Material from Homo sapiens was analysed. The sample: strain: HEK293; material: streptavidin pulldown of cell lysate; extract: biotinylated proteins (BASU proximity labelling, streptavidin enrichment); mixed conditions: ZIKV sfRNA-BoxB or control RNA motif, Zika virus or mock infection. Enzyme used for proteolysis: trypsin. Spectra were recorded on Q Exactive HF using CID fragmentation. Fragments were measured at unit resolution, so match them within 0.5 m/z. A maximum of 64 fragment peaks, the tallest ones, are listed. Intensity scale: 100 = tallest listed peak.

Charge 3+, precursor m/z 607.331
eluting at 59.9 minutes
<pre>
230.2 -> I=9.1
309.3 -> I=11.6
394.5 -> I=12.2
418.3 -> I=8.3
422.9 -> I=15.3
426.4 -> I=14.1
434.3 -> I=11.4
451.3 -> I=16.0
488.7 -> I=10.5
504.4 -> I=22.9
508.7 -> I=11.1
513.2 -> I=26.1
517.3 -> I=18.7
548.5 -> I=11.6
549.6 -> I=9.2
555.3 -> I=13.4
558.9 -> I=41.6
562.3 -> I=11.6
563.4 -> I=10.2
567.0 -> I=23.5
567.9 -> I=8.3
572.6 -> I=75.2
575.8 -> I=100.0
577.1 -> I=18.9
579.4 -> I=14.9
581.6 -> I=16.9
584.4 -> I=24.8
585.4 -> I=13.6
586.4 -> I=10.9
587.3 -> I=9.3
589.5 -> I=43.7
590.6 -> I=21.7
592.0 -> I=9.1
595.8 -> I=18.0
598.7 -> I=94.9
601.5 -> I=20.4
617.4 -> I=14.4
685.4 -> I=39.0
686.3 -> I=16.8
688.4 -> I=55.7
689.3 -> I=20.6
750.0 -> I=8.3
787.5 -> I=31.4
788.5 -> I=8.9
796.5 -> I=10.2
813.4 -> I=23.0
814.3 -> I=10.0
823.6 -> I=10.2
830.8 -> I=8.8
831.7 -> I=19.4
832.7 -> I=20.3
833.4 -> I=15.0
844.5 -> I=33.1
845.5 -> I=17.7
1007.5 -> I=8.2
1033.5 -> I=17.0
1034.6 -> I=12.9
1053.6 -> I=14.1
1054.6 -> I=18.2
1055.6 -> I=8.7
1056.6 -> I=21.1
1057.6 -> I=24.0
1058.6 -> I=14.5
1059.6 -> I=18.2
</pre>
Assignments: y8++ at 488.7, b2 at 504.4, y4 at 513.2, y9++ at 517.3, y10++ at 567.0, y5 at 584.4, a3 at 589.5, b3 at 617.4, y6 at 685.4, y6 isotope at 686.3, b4 at 688.4, b4 isotope at 689.3, b5 at 787.5, b5 isotope at 788.5, y7 at 813.4, y7 isotope at 814.3, b13++ at 823.6, b6 at 844.5, b6 isotope at 845.5, b7 at 1007.5, y9 at 1033.5, y9 isotope at 1034.6
Putative IDs:
1. (+304.21)-QALAVGYQTASHNR: 99%
Modified residues: a TMTpro tag on the N-terminus
Calculated monoisotopic mass: 1818.9661 Da
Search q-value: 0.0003
Protein: YEATS domain-containing protein 2 (YEATS2, Q9ULM3)
Measured neutral mass: 1818.971 Da
Order taken from the database: Q1-A2, S11-N13